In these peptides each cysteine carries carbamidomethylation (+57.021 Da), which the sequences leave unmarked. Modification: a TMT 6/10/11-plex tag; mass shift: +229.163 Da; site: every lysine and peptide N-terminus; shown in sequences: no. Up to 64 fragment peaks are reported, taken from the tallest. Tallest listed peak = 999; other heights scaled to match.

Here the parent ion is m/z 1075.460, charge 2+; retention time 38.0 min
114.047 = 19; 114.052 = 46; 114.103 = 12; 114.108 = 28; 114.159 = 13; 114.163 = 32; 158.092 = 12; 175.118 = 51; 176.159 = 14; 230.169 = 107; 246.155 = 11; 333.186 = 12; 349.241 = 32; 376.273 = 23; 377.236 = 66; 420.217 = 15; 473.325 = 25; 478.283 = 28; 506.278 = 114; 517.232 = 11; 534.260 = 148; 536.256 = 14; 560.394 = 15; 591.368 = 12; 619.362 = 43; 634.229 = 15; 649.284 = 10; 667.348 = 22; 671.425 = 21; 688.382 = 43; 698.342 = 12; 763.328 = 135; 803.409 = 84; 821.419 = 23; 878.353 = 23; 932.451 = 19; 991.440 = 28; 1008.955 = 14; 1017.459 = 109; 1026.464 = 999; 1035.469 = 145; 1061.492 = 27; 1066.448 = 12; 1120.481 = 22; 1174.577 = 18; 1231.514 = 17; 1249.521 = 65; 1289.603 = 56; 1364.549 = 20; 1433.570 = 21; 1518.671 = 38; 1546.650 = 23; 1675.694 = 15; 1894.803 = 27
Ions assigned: 1026.464 parent-98(2+); 534.260 y5; 763.328 y7; 506.278 b2; 230.169 cleaved tag; 803.409 b5-98; 377.236 b1; 1249.521 y11; 1289.603 b9-98; 175.118 y1; 688.382 b4-98; 619.362 b3; 1518.671 b11-98; 349.241 a1; 478.283 a2; 991.440 y9; 1061.492 b7-98; 1546.650 y14-98; 878.353 y8; 1120.481 y10; 1433.570 y13-98; 1364.549 y12; 932.451 b6-98; 1174.577 b8-98; 1231.514 y11-18; 1675.694 y15-98; 420.217 y4; 158.092 y1-17; 1066.448 parent-18(2+); 591.368 a3; 333.186 y3; 517.232 y5-17; 246.155 y2; 649.284 y6
Candidate: FELS[Phospho]DEELDNDNSSAR
Confidence: 99%
Competing matches: none close
Mods: phosphorylation on S4 | Chemical formula: C82[13C]4H134N22[15N]O39P | Calculated mass: 2148.9051 Da | Matched intensity: 79% | Backbone bonds with an ion: 15 of 15 | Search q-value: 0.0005 | From protein: Spectrin beta chain, erythrocytic isoform X2 (sptb, A0AC58HNL4) | Neutral mass: 2148.905 Da | Residues whose order the peaks leave open: none

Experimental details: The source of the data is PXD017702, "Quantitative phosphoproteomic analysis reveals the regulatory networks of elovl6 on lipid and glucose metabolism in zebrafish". Material from Danio rerio was analysed. Sample details: material: liver; extract: IMAC phosphopeptide enrichment; tmt mix: wild type and elovl6 knockout livers. For digestion, trypsin was used. The measurements used Q Exactive Plus as the mass spectrometer and HCD for fragmentation.